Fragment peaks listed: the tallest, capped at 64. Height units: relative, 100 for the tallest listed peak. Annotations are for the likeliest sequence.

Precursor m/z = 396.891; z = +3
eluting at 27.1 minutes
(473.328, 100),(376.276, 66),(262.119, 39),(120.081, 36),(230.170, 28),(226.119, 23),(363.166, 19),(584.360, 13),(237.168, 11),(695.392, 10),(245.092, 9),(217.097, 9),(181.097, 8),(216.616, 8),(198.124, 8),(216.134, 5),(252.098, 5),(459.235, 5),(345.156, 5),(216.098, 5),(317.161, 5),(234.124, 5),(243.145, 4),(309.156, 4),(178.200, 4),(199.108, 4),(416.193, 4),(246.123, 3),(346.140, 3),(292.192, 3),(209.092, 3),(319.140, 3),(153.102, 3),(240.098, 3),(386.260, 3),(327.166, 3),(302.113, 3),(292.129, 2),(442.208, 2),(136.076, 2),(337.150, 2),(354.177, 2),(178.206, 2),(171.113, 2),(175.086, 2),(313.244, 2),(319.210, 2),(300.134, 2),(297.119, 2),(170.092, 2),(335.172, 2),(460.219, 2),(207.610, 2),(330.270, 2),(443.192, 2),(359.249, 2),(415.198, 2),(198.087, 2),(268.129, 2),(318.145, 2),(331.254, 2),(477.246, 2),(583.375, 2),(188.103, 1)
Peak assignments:
376.276 → y(1)
473.328 → y(2)
237.168 → y(2) 2+
262.119 → b(2)
363.166 → b(3)
460.219 → b(4)
359.249 → y(1)-NH3
583.375 → y(3)-H2O
584.360 → y(3)-NH3
245.092 → b(2)-NH3
345.156 → b(3)-H2O
346.140 → b(3)-NH3
442.208 → b(4)-H2O
443.192 → b(4)-NH3
234.124 → a(2)
335.172 → a(3)
171.113 → internal TP-CO
181.097 → internal TP-H2O
188.103 → internal NT-CO
198.087 → internal NT-H2O
198.124 → internal PQ-CO
199.108 → internal TP
216.098 → internal NT
226.119 → internal PQ
309.156 → internal TPQ-H2O
327.166 → internal TPQ
354.177 → internal PQQ
120.081 → imm. F
230.170 → whole tag
Sequence: FNTPQQPK[TMT6plex] (98%)
Modifications: a TMT 6/10/11-plex tag on K8
Formula: C51[13C]4H86N13[15N]O15
Monoisotopic mass: 1187.6502 Da
Cleavages seen: 5 of 7
Protein's organism: Mus musculus
Neutral mass: 1187.651 Da
Order taken from the database: F1-N2

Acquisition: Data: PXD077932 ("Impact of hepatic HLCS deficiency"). This sample is of Mus musculus origin. Recorded for this sample: run type: fraction series; material: liver; genotype: Hlcs floxed; time: 24 h fasted; tmt mix: eGFP-injected control and iCre-injected Hlcs liver knockout; fraction: 22. The digesting enzyme was trypsin. Precursors were fragmented using HCD; instrument: Orbitrap Fusion Lumos.